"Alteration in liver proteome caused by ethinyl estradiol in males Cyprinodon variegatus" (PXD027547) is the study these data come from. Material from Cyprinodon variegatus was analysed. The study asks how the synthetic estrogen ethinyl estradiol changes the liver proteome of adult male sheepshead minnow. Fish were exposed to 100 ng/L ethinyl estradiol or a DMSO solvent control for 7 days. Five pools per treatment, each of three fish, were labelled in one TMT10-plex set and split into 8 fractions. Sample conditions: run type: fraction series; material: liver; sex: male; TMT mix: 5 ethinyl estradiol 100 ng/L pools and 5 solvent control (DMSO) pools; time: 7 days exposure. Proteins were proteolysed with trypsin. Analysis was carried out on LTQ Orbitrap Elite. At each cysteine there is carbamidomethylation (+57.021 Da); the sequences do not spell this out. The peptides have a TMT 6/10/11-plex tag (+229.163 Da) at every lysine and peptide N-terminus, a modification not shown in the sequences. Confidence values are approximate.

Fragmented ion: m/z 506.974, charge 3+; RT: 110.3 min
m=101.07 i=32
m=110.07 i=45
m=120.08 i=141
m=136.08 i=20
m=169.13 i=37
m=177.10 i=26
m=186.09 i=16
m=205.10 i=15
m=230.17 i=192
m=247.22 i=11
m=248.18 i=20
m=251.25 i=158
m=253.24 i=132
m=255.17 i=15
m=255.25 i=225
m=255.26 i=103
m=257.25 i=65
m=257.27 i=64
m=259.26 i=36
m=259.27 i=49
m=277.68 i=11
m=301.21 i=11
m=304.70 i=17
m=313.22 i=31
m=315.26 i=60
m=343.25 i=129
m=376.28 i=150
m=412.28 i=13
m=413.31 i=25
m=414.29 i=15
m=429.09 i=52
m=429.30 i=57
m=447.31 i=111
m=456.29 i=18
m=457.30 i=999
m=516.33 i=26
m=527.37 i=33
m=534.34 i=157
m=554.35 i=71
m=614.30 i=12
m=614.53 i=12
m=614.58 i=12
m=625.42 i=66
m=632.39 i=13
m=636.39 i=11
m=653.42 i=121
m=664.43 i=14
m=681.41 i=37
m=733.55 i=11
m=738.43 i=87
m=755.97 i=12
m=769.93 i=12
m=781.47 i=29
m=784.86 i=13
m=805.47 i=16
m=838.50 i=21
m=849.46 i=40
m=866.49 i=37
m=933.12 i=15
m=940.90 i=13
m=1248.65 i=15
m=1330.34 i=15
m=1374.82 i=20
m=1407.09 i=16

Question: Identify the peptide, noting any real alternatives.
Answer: INPVQGFSAK
Confidence: 0.99

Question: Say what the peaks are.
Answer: 101.07: Q immonium, 120.08: F immonium, 177.10: internal-GF-CO, 186.09: internal-QG, 205.10: internal-GF, 230.17: cleaved tag, 315.26: a1, 343.25: b1, 376.28: y1, 429.30: a2, 447.31: y2, 457.30: b2, 516.33: y3-H2O, 534.34: y3, 554.35: b3, 625.42: a4, 636.39: b4-NH3, 653.42: b4, 681.41: y4, 738.43: y5, 781.47: b5, 838.50: b6, 849.46: y6-NH3, 866.49: y6

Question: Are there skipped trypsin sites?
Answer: Count: 0.

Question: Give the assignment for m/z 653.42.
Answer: Identity of m/z 653.42: b4 - the first 4 residues (INPV), charge 1+.

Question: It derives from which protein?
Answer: Cytochrome c oxidase subunit 4 (A0A3Q2GGP2), residues 160 to 169.

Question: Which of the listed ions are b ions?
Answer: b1, b2, b3, b4, b5 and b6.